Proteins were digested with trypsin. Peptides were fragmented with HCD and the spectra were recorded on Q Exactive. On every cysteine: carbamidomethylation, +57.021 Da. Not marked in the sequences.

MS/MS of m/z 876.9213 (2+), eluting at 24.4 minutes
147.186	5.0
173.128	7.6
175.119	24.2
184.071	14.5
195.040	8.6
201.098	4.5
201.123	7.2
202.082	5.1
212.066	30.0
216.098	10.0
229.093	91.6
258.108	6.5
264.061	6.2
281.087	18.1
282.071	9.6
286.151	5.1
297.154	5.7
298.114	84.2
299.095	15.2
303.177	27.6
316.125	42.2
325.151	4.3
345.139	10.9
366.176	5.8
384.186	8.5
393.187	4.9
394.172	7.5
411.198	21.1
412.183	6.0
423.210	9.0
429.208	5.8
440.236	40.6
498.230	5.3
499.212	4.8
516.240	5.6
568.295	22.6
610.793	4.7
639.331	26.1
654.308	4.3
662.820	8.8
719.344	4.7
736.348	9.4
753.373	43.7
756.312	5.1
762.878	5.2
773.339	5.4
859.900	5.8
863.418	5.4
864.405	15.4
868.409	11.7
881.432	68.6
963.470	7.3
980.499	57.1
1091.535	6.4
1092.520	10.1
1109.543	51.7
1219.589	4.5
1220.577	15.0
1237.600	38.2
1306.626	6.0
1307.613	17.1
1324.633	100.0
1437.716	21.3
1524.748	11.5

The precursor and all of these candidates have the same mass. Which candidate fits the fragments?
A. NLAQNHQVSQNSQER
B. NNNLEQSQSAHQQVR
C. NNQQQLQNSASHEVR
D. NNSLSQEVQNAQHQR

D

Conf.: 99%
Fragment ions:
y11	1324.633
b2	229.093
b3-18	298.114
y7	881.432
y8	980.499
y9	1109.543
y6	753.373
b3	316.125
y3	440.236
y10	1237.600
b2-17	212.066
y2	303.177
y5	639.331
y1	175.119
y4	568.295
y12	1437.716
b4-18	411.198
y11-17	1307.613
y7-17	864.405
b3-17	299.095
y10-17	1220.577
int NS-18	184.071
prec-17^2+	868.409
y13	1524.748
int SQE	345.139
y9-17	1092.520
int SQ	216.098
y6-17	736.348
y3-17	423.210
y11^2+	662.820
int SL-28	173.128
y8-17	963.470
int SL	201.123
int QE	258.108
y9-18	1091.535
y11-18	1306.626
b4-17	412.183
b4	429.208
b5	516.240
b7	773.339
b5-18	498.230
y13^2+	762.878
y2-17	286.151
int NS	202.082
b7-17	756.312
b5-17	499.212
y10-17^2+	610.793
y10-18	1219.589
a2	201.098
y11-17^2+	654.308